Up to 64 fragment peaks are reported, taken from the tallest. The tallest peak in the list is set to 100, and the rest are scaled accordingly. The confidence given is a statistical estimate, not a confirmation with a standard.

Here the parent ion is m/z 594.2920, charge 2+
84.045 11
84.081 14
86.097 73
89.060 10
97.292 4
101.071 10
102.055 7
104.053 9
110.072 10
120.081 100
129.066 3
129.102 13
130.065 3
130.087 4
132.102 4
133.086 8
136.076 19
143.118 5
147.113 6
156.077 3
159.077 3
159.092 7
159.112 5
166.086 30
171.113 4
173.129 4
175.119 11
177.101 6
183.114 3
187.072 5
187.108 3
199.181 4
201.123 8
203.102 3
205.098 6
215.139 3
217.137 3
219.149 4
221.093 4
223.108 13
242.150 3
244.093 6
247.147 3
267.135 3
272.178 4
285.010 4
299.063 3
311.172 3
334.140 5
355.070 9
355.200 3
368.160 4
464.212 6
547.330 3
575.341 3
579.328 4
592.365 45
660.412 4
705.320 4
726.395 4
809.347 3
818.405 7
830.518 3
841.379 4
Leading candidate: KYGDPGSLFGF (75%)
Peak identities:
| m/z | ion |
|---|---|
| 166.086 | y1 |
| 223.108 | y2 |
| 464.212 | b4 |
| 705.320 | b7 |
| 818.405 | b8 |
| 205.098 | y2-H2O |
| 173.129 | internal SL-CO |
| 183.114 | internal SL-H2O |
| 201.123 | internal SL |
| 221.093 | internal YG |
| 355.200 | internal PGSL |
| 84.081 | immonium K-NH3 |
| 86.097 | immonium L/I |
| 120.081 | immonium F |
| 136.076 | immonium Y |

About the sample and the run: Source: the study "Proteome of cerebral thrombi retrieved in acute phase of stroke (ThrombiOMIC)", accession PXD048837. The sample comes from Homo sapiens. Conditions of this sample: material: cerebral thrombus; clinical group: acute ischemic stroke with large vessel occlusion; treatment: mechanical thrombectomy; extract: gel portion 130-40 kDa, in-gel tryptic digest. The peptides result from digestion with trypsin. Recorded with HCD fragmentation (instrument: Q Exactive).